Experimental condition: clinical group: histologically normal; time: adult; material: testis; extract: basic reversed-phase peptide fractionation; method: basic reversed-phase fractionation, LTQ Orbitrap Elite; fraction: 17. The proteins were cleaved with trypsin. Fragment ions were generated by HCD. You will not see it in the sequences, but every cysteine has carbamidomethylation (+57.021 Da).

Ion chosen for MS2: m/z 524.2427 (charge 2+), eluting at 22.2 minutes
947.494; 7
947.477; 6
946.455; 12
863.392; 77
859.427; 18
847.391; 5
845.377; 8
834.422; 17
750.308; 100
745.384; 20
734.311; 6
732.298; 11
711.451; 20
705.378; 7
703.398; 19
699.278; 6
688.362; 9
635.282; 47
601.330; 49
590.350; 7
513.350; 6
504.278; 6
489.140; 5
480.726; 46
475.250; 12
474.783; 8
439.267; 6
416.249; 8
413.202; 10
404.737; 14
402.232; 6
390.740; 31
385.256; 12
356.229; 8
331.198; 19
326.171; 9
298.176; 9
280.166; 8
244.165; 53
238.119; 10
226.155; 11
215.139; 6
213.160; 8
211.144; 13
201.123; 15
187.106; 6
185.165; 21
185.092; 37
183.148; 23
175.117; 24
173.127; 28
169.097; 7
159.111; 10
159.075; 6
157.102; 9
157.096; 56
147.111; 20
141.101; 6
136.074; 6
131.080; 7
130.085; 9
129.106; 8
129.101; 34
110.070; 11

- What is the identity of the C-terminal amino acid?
  K (lysine).

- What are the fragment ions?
  129.101 [y1-H2O]; 130.085 [y1-NH3]; 147.111 [y1]; 157.096 [a2]; 183.148 [int PL-CO]; 185.092 [b2]; 211.144 [int PL]; 226.155 [y2-H2O]; 244.165 [y2]; 280.166 [b3-H2O]; 298.176 [b3]; 326.171 [int PLD]; 331.198 [y3]; 413.202 [b4]; 475.250 [y5]; 480.726 [y9^2+]; 635.282 [y6]; 699.278 [b7-H2O]; 732.298 [y7-H2O]; 750.308 [y7]; 845.377 [y8-H2O]; 863.392 [y8]

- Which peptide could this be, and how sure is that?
  1. SPLDCGSSPK: very strong

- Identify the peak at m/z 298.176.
  The ion b3 gives the peak at m/z 298.176; it corresponds to the first 3 residues (SPL), charge 1+.

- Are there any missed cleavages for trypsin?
  None.

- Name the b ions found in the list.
  b2, b3 and b4.